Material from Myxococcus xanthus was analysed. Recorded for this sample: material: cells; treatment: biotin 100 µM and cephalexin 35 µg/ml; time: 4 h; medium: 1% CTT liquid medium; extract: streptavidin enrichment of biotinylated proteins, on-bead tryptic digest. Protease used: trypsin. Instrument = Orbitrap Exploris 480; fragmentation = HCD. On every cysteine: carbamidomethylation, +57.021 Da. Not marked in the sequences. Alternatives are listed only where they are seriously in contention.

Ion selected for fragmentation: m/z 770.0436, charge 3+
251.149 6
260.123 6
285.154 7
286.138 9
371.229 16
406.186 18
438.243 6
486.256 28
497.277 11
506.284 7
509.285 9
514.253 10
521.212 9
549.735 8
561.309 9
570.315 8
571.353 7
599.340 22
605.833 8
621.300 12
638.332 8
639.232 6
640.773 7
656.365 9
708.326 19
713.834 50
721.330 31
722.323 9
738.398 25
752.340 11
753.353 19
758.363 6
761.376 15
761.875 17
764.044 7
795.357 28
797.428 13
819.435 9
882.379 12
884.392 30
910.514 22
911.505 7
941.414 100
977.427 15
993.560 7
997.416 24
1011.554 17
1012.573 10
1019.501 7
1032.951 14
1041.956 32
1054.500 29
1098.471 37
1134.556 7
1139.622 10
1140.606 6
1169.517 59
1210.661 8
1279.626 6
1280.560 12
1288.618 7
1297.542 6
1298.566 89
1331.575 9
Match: VNAIRDQLTQATDEDEAGHPK, probability 0.99
Modifications: none
Theoretical neutral mass: 2307.1091 Da
Precursor error: -0.1 ppm
Intensity explained: 33%
Bond coverage: 12 of 20
Taxon: Myxococcus xanthus
Measured neutral mass: 2307.109 Da
Order not shown by the fragments: V1-A3, I4-Q7, G18-K21
Identified fragments: b(3) at 285.154, y(4) at 438.243, b(9)-H2O^2 at 497.277, b(9)^2 at 506.284, y(5) at 509.285, y(10)^2 at 549.735, b(10)-H2O^2 at 561.309, b(10)^2 at 570.315, b(11)^2 at 605.833, y(6)-NH3 at 621.300, y(6) at 638.332, y(12)-NH3^2 at 640.773, b(12)^2 at 656.365, y(7) at 753.353, p-H2O^3 at 764.044, b(7) at 797.428, y(8) at 882.379, b(8) at 910.514, b(9)-H2O at 993.560, y(9) at 997.416, b(9) at 1011.554, y(10) at 1098.471, b(10) at 1139.622, y(11) at 1169.517, b(11) at 1210.661, y(12)-NH3 at 1280.560, y(12) at 1297.542